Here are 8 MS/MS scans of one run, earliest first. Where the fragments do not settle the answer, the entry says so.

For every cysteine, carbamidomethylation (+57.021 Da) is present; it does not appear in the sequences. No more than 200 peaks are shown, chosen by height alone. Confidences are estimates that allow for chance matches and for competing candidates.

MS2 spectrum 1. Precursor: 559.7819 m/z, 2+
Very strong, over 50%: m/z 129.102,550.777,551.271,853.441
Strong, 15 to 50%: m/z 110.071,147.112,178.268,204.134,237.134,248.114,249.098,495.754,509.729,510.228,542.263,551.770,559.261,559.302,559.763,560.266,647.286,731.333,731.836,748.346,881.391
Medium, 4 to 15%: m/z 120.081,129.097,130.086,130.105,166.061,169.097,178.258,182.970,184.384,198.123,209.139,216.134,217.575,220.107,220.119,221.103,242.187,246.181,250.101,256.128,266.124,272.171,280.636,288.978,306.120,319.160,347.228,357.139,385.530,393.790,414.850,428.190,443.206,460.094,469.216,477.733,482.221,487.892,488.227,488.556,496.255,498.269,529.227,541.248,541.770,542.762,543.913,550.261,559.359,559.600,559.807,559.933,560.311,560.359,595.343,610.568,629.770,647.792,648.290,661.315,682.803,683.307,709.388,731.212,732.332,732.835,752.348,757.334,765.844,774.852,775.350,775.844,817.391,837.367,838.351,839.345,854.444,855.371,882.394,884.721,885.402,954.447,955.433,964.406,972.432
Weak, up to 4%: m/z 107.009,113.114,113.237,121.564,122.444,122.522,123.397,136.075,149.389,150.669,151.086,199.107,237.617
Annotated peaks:
- y1 +K, 147.112
- y2 +V, 246.181
- y3 +T, 347.228
- y5 +TF, 595.343
- y6 +N, 709.388
- y8 +GS, 853.441
- y9++ +H, 495.754
- b2 +QH, 266.124
- y1-H2O, 129.102
- y1-NH3, 130.086
- b2-H2O, 248.114
- b2-NH3, 249.098
- b3-NH3, 306.120
- b8-H2O, 855.371
- b8-H2O++, 428.190
- b9-H2O, 954.447
- b9-NH3, 955.433
- p-H2O++, 550.777
- p-NH3++, 551.271
- imm H, 110.071
- imm F, 120.081
- y1-H2O M+1, 130.105
- b2-NH3 M+1, 250.101
- y9++ M+1, 496.255
- p-NH3++ M+1, 551.770
- y8 M+1, 854.444
Peptide: QHGSNTFTVK
Confidence in the match: 99%
Monoisotopic mass: 1117.5516 Da
Precursor error: -2.1 ppm
Matched intensity: 39%
Bond coverage: 7 of 9

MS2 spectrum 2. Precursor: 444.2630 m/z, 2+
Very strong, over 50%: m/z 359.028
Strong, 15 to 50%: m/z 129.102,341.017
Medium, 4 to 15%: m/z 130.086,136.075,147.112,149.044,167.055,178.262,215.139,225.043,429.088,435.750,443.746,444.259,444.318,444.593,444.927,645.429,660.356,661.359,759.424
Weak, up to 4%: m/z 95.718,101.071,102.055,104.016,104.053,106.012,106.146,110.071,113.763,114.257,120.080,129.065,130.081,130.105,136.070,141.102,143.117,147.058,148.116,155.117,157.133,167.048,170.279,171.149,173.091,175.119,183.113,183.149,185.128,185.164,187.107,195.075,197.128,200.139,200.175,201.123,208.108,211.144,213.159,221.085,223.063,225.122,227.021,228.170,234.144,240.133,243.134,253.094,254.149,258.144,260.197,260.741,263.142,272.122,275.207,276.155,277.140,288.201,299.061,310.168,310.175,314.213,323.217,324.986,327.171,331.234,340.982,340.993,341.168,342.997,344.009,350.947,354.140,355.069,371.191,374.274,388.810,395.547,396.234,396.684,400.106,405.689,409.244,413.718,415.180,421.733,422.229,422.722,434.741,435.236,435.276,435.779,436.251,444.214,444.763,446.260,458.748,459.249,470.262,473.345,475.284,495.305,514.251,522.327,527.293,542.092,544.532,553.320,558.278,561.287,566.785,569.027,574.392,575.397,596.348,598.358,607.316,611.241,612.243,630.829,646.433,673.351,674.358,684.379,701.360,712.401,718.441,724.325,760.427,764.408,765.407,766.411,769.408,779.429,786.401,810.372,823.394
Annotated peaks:
- y1 +K, 147.112
- y2 +E, 276.155
- y4 +GL, 446.260
- y5 +D, 561.287
- y6 +V, 660.356
- y7 +V, 759.424
- b2 +KV, 228.170
- y1-H2O, 129.102
- y1-NH3, 130.086
- y2-H2O, 258.144
- b2-NH3, 211.144
- a2, 200.175
- p-NH3++, 435.750
- imm E, 102.055
- y1-H2O M+1, 130.105
- y1 M+1, 148.116
- p-NH3++ M+1, 436.251
- y6 M+1, 661.359
- y7 M+1, 760.427
Peptide: KVVDGLEK
Confidence in the match: 90%
Monoisotopic mass: 886.5124 Da
Precursor error: -1.1 ppm
Matched intensity: 20%
Bond coverage: 6 of 7
Probable co-eluting peptide: AKTDHGAEIVYK (3+), giving b2 200.139, y2 310.175, y3 409.244, y4 522.327, y7 779.429, b8 810.372

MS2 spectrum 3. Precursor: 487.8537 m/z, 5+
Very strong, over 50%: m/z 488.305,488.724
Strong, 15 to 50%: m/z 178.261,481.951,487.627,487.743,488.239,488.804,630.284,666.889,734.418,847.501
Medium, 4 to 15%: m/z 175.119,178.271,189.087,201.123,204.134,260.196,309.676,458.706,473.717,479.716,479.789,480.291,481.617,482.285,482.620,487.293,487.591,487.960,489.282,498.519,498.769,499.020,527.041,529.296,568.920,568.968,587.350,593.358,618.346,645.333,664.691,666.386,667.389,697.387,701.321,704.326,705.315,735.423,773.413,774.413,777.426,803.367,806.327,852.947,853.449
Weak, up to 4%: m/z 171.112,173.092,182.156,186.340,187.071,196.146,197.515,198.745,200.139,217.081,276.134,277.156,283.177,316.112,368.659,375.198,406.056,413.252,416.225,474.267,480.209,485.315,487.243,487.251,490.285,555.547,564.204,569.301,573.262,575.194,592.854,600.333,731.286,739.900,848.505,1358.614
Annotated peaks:
- y2 +GK, 204.134
- y5 +PVE, 529.296
- y6 +A, 600.333
- y7 +P, 697.387
- y14++, 739.900
- y16++ +PE, 852.947
- y16+++, 568.968
- b2 +DT, 217.081
- a2, 189.087
- y16+++ M+1, 569.301
- y16++ M+1, 853.449
Peptide: DTDISAKPEGVREPDKPAPVEGK
Confidence in the match: 90%
Monoisotopic mass: 2434.2340 Da
Precursor error: -0.8 ppm
Matched intensity: 7%
Bond coverage: 7 of 22

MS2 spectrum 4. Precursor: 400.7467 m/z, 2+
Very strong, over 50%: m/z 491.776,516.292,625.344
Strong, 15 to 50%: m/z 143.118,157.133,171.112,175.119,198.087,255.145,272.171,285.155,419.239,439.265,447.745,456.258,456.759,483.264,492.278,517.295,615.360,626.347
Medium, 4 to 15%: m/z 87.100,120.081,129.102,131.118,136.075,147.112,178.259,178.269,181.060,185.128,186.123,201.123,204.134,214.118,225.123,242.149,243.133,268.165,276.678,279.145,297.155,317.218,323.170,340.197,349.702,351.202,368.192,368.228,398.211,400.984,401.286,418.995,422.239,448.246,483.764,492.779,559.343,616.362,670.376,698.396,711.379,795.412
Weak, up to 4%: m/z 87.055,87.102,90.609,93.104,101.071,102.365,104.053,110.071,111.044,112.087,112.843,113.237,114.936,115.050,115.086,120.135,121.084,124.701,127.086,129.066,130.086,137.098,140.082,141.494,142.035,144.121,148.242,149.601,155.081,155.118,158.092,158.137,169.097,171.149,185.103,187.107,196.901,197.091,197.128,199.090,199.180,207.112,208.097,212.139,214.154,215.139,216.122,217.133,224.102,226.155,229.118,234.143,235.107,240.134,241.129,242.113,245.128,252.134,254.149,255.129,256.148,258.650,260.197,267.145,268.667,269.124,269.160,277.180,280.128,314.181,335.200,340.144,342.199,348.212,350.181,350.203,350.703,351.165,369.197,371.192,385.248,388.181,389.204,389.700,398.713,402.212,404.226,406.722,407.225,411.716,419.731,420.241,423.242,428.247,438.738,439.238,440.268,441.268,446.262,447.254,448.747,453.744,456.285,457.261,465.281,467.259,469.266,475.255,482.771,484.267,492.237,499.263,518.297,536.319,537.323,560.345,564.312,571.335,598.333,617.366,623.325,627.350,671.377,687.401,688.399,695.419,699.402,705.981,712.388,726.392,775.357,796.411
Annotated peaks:
- y1 +K, 147.112
- y2 +G, 204.134
- y3 +I, 317.218
- y4 +E, 446.262
- y5 +I, 559.343
- y6 +Q, 687.401
- b2 +LQ, 242.149
- y1-H2O, 129.102
- y1-NH3, 130.086
- y2-H2O, 186.123
- y2-NH3, 187.107
- y4-H2O, 428.247
- y6-NH3, 670.376
- y6-H2O++, 335.200
- b2-NH3, 225.123
- a2, 214.154
- imm Q, 101.071
- y5 M+1, 560.345
- y6-NH3 M+1, 671.377
- y6 M+1, 688.399
Peptide: LQIEIGK
Confidence in the match: 75%
Other possibilities: LQIELGK, probability 15%

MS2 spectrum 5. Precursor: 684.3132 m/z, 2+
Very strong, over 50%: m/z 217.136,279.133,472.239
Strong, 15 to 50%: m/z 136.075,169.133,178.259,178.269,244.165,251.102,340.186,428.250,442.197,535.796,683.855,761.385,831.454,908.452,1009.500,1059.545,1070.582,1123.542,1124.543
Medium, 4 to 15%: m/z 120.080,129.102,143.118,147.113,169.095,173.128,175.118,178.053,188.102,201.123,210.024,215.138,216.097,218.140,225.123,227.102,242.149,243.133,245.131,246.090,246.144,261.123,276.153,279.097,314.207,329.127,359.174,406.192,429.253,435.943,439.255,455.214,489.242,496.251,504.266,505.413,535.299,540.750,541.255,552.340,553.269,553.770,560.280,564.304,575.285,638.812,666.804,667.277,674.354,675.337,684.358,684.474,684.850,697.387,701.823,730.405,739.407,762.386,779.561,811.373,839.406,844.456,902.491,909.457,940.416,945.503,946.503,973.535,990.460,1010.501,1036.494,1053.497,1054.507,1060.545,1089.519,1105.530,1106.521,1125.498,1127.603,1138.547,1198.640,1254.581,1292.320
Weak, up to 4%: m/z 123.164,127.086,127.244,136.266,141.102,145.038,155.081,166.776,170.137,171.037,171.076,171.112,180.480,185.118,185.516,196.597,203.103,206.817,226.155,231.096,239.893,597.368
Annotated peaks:
- y1 +K, 147.113
- y2 +E, 276.153
- y4 +ID, 504.266
- y8, 990.460
- y9 +V, 1089.519
- b2 +DY, 279.097
- y1-H2O, 129.102
- a2, 251.102
- imm Y, 136.075
Peptide: DYVEEEVIDEK
Confidence in the match: 90%
Monoisotopic mass: 1366.6140 Da
Precursor error: -1.6 ppm
Matched intensity: 6%
Bond coverage: 5 of 10
Probable co-eluting peptide: IMNTFSVM[+15.9949]PSPK (2+), giving y2 244.165, b2 245.131, b3 359.174, y4 428.250, y5 575.285, y6 674.354, y7 761.385, y8 908.452, y9 1009.500, y10 1123.542, y11 1254.581

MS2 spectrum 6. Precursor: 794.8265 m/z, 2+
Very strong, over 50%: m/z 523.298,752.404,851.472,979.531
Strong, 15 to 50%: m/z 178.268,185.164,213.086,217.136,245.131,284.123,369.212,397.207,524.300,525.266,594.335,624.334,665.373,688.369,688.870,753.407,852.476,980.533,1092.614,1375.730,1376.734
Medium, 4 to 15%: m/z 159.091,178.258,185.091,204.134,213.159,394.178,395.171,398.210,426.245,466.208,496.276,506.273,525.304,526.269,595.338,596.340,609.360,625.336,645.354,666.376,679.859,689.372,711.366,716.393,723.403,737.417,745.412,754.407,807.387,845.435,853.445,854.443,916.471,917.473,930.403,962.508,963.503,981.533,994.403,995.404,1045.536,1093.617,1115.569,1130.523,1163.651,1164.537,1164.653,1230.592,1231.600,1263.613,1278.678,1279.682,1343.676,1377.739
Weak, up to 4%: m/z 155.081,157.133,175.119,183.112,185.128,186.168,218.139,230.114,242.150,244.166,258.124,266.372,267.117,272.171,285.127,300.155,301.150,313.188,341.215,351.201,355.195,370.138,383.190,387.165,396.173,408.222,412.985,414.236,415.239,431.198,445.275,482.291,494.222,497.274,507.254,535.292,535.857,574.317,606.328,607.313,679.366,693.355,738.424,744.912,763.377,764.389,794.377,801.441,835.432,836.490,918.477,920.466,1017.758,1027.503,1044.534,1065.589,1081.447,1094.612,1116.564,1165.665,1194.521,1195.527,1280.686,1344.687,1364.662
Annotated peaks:
- y8, 994.403
- b3 +[-17.0265]-QPW, 395.171
- b4 +A, 466.208
- y8-CH4SO, 930.403
- imm W, 159.091
- b3 M+1, 396.173
- y8 M+1, 995.404
Peptide: [-17.0265]-QPWAEPEEM[+15.9949]SEEK
Confidence in the match: 90%
Monoisotopic mass: 1587.6399 Da
Precursor error: -0.9 ppm
Matched intensity: 4%
Bond coverage: 3 of 12
Probable co-eluting peptide: VLPDALQVSAAPPGPR (2+), giving y1 175.119, b2 213.159, y2 272.171, y4 426.245, b5 496.276, y5 523.298, y6 594.335, b6 609.360, y7 665.373, b7 737.417, y8 752.404, b8 836.490, y9 851.472, y10 979.531, b11 1065.589, y11 1092.614, y12 1163.651, y13 1278.678, y14 1375.730

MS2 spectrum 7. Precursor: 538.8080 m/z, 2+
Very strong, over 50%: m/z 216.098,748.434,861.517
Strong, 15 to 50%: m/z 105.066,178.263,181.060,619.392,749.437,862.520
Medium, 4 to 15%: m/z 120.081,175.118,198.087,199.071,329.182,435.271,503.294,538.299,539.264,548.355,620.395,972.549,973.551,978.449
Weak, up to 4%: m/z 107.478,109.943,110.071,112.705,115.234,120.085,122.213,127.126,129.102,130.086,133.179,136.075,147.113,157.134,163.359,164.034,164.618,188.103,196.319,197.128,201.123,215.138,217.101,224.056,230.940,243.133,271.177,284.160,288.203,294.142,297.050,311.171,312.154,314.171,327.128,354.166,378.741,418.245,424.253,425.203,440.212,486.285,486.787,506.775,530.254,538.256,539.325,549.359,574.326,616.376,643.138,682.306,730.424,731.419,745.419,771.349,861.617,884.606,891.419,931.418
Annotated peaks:
- y1 +R, 175.118
- y2 +L, 288.203
- y3 +F, 435.271
- y4 +I, 548.355
- y5 +A, 619.392
- y6 +E, 748.434
- y7 +L, 861.517
- b2 +SQ, 216.098
- b3 +L, 329.182
- y2-NH3, 271.177
- y3-NH3, 418.245
- y6-H2O, 730.424
- y8-NH3, 972.549
- y8-H2O++, 486.285
- b2-H2O, 198.087
- b2-NH3, 199.071
- b3-H2O, 311.171
- b3-NH3, 312.154
- b4-H2O, 440.212
- a2, 188.103
- internal LEA, 314.171
- imm F, 120.081
- b2 M+1, 217.101
- y8-H2O++ M+1, 486.787
- y4 M+1, 549.359
- y5 M+1, 620.395
- y6 M+1, 749.437
- y7 M+1, 862.520
- y8-NH3 M+1, 973.551
Peptide: SQLEAIFLR
Confidence in the match: 99%
Monoisotopic mass: 1075.6026 Da
Precursor error: -1.1 ppm
Matched intensity: 74%
Bond coverage: 7 of 8
Probable co-eluting peptide: EIEQEAAVELSQLR (3+), giving b2 243.133, y4 503.294, y5 616.376, y6 745.419, b7 771.349

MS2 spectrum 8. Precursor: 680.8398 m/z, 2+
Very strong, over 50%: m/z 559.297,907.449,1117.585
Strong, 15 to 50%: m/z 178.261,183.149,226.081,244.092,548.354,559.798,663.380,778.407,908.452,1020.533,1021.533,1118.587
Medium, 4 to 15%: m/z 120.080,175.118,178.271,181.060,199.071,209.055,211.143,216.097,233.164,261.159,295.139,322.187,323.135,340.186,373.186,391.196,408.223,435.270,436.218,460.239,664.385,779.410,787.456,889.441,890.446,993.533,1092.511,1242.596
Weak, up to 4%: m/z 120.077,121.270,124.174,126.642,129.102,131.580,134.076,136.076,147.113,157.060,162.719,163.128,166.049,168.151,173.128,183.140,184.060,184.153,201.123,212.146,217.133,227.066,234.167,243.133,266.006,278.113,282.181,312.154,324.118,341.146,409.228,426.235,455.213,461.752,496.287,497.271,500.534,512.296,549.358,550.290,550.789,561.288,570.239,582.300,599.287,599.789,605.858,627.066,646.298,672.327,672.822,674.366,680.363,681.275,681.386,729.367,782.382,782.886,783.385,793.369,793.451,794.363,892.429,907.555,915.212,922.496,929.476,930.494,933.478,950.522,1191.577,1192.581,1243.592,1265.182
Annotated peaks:
- y1 +R, 175.118
- y2 +F, 322.187
- y3 +I, 435.270
- y4 +L, 548.354
- y5 +D, 663.380
- y6 +D, 778.407
- y7 +E, 907.449
- y8 +I, 1020.533
- y9 +P, 1117.585
- y9++, 559.297
- b2 +EN, 244.092
- b3 +P, 341.146
- y7-H2O, 889.441
- y9-H2O++, 550.290
- b2-H2O, 226.081
- b2-NH3, 227.066
- b3-H2O, 323.135
- b3-NH3, 324.118
- b4-H2O, 436.218
- a2, 216.097
- p-NH3++, 672.327
- internal PI-CO, 183.149
- internal PI, 211.143
- internal IF-CO, 233.164
- internal IE, 243.133
- internal IF, 261.159
- internal PIE, 340.186
- internal PIED, 455.213
- internal PIEDD, 570.239
- imm F, 120.080
- internal PI-CO M+1, 184.153
- internal PI M+1, 212.146
- internal IF-CO M+1, 234.167
- y4 M+1, 549.358
- y9-H2O++ M+1, 550.789
- y9++ M+1, 559.798
- y5 M+1, 664.385
- y6 M+1, 779.410
- y7-H2O M+1, 890.446
- y7 M+1, 908.452
- y8 M+1, 1021.533
- y9 M+1, 1118.587
Peptide: ENPIEDDLIFR
Confidence in the match: 99%
Monoisotopic mass: 1359.6670 Da
Precursor error: -1.5 ppm
Matched intensity: 75%
Bond coverage: 9 of 10
Probable co-eluting peptide: REPLPSLEAVYLITPSEK (3+), giving y1 147.113, y4 460.239, b4 496.287, y5 561.288, y6 674.366, y7 787.456, b7 793.451, b8 922.496, y8 950.522, b9 993.533

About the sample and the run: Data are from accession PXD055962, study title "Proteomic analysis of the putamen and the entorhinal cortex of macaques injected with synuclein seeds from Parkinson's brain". Sample details: organism: Papio (baboon). Digestion was done with trypsin. Measured on Orbitrap Fusion Lumos (HCD).